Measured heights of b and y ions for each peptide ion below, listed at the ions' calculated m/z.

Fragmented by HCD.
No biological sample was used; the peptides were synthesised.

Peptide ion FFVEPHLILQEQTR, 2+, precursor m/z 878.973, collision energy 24
Peak: 175.119 / 3 y1
Peak: 295.144 / 20 b2
Peak: 394.213 / 14 b3
Peak: 523.255 / 25 b4
Peak: 533.268 / 4 y4
Peak: 569.322 / 10 y9^2
Peak: 617.849 / 100 y10^2
Peak: 661.326 / 8 y5
Peak: 682.370 / 17 y11^2
Peak: 731.904 / 28 y12^2
Peak: 757.367 / 4 b6
Peak: 774.410 / 24 y6
Peak: 805.438 / 6 y13^2
Peak: 870.451 / 48 b7
Peak: 887.495 / 24 y7
Peak: 983.535 / 13 b8
Peak: 1000.579 / 12 y8
Peak: 1096.619 / 4 b9
Peak: 1137.637 / 4 y9
Peak: 1224.678 / 4 b10
Peak: 1234.690 / 67 y10
Peak: 1363.733 / 10 y11

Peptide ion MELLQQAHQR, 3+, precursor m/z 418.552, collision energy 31
Peak: 175.119 / 33 y1
Peak: 220.622 / 11 y3^2
Peak: 256.140 / 5 y4^2
Peak: 261.090 / 63 b2
Peak: 303.178 / 44 y2
Peak: 320.170 / 3 y5^2
Peak: 374.174 / 11 b3
Peak: 384.199 / 17 y6^2
Peak: 440.236 / 61 y3
Peak: 440.741 / 47 y7^2
Peak: 476.239 / 1 b8^2
Peak: 487.258 / 2 b4
Peak: 497.283 / 22 y8^2
Peak: 511.274 / 80 y4
Peak: 561.804 / 9 y9^2
Peak: 639.332 / 100 y5
Peak: 767.391 / 85 y6
Peak: 880.475 / 26 y7

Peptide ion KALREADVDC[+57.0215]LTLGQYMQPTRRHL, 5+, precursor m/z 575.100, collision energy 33
Peak: 132.102 / 14 y1
Peak: 200.139 / 1 b2
Peak: 269.161 / 6 y2
Peak: 333.514 / 1 b9^3
Peak: 390.235 / 5 y6^2
Peak: 392.719 / 6 b7^2
Peak: 425.262 / 7 y3
Peak: 442.253 / 8 b8^2
Peak: 458.234 / 14 b12^3
Peak: 499.767 / 31 b9^2
Peak: 519.785 / 13 y8^2
Peak: 534.284 / 15 y13^3
Peak: 579.782 / 46 b10^2
Peak: 601.317 / 35 y9^2
Peak: 625.322 / 2 y15^3
Peak: 636.324 / 15 b11^2
Peak: 665.346 / 22 y10^2
Peak: 686.848 / 11 b12^2
Peak: 693.857 / 100 y11^2
Peak: 743.390 / 3 b13^2
Peak: 750.399 / 46 y12^2
Peak: 784.431 / 4 b7
Peak: 800.922 / 24 y13^2
Peak: 998.527 / 6 b9

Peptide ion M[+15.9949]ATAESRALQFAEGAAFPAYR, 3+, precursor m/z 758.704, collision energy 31
Peak: 175.119 / 13 y1
Peak: 219.080 / 69 b2
Peak: 253.640 / 9 y4^2
Peak: 320.127 / 16 b3
Peak: 327.174 / 3 y5^2
Peak: 338.182 / 2 y2
Peak: 382.174 / 2 b7^2
Peak: 391.165 / 4 b4
Peak: 409.219 / 3 y3
Peak: 417.692 / 8 b8^2
Peak: 474.234 / 8 b9^2
Peak: 506.272 / 73 y4
Peak: 520.207 / 4 b5
Peak: 538.264 / 59 b10^2
Peak: 611.798 / 31 b11^2
Peak: 647.316 / 14 b12^2
Peak: 653.341 / 53 y5
Peak: 711.838 / 8 b13^2
Peak: 724.378 / 62 y6
Peak: 740.348 / 15 b14^2
Peak: 756.386 / 7 y14^2
Peak: 763.340 / 4 b7
Peak: 775.867 / 4 b15^2
Peak: 795.415 / 30 y7
Peak: 834.377 / 8 b8
Peak: 852.436 / 100 y8
Peak: 877.952 / 20 y16^2
Peak: 942.474 / 21 y17^2
Peak: 947.461 / 23 b9
Peak: 977.992 / 50 y18^2
Peak: 981.479 / 66 y9
Peak: 1028.516 / 59 y19^2
Peak: 1052.516 / 31 y10
Peak: 1064.035 / 10 y20^2
Peak: 1075.520 / 35 b10
Peak: 1199.584 / 18 y11
Peak: 1222.589 / 9 b11
Peak: 1293.626 / 6 b12
Peak: 1327.643 / 4 y12

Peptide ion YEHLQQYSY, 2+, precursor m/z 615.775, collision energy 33
Peak: 182.081 / 100 y1
Peak: 269.113 / 78 y2
Peak: 293.113 / 5 b2
Peak: 336.161 / 4 b5^2
Peak: 400.190 / 11 b6^2
Peak: 430.172 / 63 b3
Peak: 432.177 / 2 y3
Peak: 481.722 / 2 b7^2
Peak: 525.238 / 4 b8^2
Peak: 543.256 / 39 b4
Peak: 671.315 / 57 b5
Peak: 799.373 / 73 b6
Peak: 962.437 / 23 b7
Peak: 1049.469 / 7 b8

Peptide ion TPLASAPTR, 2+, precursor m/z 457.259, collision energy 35
Peak: 175.119 / 33 y1
Peak: 199.108 / 26 b2
Peak: 276.167 / 2 y2
Peak: 312.192 / 21 b3
Peak: 373.219 / 19 y3
Peak: 383.229 / 9 b4
Peak: 406.735 / 37 y8^2
Peak: 444.257 / 19 y4
Peak: 531.289 / 71 y5
Peak: 602.326 / 100 y6
Peak: 715.410 / 60 y7
Peak: 812.462 / 8 y8

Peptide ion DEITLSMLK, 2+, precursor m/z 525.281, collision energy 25
Peak: 147.113 / 5 y1
Peak: 245.077 / 82 b2
Peak: 260.197 / 4 y2
Peak: 346.704 / 1 y6^2
Peak: 358.161 / 11 b3
Peak: 391.237 / 3 y3
Peak: 403.246 / 10 y7^2
Peak: 459.209 / 6 b4
Peak: 478.269 / 18 y4
Peak: 572.293 / 1 b5
Peak: 591.353 / 24 y5
Peak: 692.401 / 100 y6
Peak: 805.485 / 77 y7

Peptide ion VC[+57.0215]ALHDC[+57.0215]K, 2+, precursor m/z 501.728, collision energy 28
Peak: 147.113 / 69 y1
Peak: 260.106 / 19 b2
Peak: 307.143 / 52 y2
Peak: 331.143 / 22 b3
Peak: 452.194 / 70 y7^2
Peak: 559.229 / 22 y4
Peak: 696.313 / 26 b6
Peak: 743.350 / 100 y6
Peak: 903.381 / 20 y7